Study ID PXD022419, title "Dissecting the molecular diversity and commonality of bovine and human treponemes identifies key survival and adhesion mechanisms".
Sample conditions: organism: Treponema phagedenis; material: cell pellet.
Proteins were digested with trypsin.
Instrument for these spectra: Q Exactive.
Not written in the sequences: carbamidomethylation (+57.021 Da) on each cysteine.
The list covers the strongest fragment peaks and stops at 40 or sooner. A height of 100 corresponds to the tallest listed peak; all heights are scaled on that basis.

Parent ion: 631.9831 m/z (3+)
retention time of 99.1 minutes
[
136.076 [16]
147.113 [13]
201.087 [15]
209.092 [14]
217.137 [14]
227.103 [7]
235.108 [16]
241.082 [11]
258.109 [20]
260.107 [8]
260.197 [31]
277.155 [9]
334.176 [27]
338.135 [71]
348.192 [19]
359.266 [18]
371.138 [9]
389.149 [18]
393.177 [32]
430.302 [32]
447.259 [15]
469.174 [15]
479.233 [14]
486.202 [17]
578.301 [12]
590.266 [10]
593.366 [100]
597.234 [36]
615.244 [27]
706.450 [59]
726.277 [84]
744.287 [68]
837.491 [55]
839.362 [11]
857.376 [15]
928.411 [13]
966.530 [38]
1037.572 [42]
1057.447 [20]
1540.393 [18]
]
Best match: EPEMQEIAEMIYAVLK
Confidence: 0.99
Mods: none
Chemical formula: C84H136N18O27S2
Calculated monoisotopic mass: 1892.9264 Da
Precursor mass error: +0.6 ppm
Explained intensity: 91%
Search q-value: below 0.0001
Precursor neutral mass: 1892.927 Da
Residues the ladder does not order: E1-P2, E3-Q5
Interpreted peaks: y1 = 147.113 | y2 = 260.197 | y3 = 359.266 | y4 = 430.302 | y5 = 593.366 | y6 = 706.450 | y7 = 837.491 | y8 = 966.530 | y9 = 1037.572 | b2 = 227.103 | b5 = 615.244 | b6 = 744.287 | b7 = 857.376 | b8 = 928.411 | b9 = 1057.447 | b2-H2O = 209.092 | b3-H2O = 338.135 | b4-H2O = 469.174 | b5-H2O = 597.234 | b6-H2O = 726.277 | b7-H2O = 839.362 | int(AE) = 201.087 | int(YA) = 235.108 | int(QE) = 258.109 | int(MQ) = 260.107 | int(IY) = 277.155 | int(YAV) = 334.176 | int(IYA) = 348.192 | int(EMQ-H2O) = 371.138 | int(EMQ) = 389.149 | int(IYAV) = 447.259 | int(MIYA) = 479.233 | int(PEMQ) = 486.202 | Y immonium = 136.076